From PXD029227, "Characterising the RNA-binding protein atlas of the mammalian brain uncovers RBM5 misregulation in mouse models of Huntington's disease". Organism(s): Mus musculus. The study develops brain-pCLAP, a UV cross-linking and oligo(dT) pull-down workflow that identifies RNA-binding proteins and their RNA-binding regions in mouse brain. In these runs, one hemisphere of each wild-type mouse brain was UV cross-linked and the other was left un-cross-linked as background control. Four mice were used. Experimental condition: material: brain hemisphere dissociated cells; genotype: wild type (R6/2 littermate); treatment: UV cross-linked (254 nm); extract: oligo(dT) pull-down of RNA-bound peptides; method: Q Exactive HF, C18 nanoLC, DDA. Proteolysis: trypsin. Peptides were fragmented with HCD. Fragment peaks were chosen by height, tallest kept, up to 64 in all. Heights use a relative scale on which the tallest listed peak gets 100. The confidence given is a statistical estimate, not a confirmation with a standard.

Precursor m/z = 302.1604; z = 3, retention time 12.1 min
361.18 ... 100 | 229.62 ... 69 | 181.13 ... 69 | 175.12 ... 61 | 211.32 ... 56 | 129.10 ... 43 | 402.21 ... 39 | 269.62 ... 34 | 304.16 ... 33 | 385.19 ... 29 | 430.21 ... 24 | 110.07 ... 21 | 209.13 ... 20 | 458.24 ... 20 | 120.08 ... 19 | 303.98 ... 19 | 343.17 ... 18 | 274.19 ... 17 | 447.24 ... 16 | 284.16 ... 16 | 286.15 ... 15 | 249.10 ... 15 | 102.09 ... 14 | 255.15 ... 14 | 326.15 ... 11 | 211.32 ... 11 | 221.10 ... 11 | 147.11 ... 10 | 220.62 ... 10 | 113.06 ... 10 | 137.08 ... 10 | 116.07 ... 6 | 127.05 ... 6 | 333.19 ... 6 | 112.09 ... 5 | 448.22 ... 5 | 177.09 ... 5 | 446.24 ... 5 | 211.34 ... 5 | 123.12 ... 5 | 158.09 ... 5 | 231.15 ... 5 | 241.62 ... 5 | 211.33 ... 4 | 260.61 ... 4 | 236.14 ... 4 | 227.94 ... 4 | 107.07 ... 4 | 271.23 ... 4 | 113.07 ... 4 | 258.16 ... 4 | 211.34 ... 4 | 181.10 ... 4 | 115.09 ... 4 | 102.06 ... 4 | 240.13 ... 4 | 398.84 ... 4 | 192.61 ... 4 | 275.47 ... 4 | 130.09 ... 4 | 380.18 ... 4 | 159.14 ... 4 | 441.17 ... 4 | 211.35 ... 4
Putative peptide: KFGNPGER
Reliability: 99%
PTMs: none; Formula: C39H61N13O12; Theoretical neutral mass: 903.4563 Da; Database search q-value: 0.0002; Source protein: Probable ATP-dependent RNA helicase DDX17 (Ddx17, Q501J6); Observed mass: 903.459 Da
Labelled peaks: 102.06 immonium E | 112.09 immonium R-17 | 120.08 immonium F | 158.09 y(1)-17 | 175.12 y(1) | 181.10 y(3)^2 | 220.62 y(4)-18^2 | 229.62 y(4)^2 | 258.16 b(2)-18 | 286.15 y(2)-18 | 304.16 y(2) | 326.15 int(GNPG) | 333.19 b(3) | 343.17 y(3)-18 | 361.18 y(3) | 380.18 y(7)-17^2 | 430.21 b(4)-17 | 447.24 b(4) | 458.24 y(4)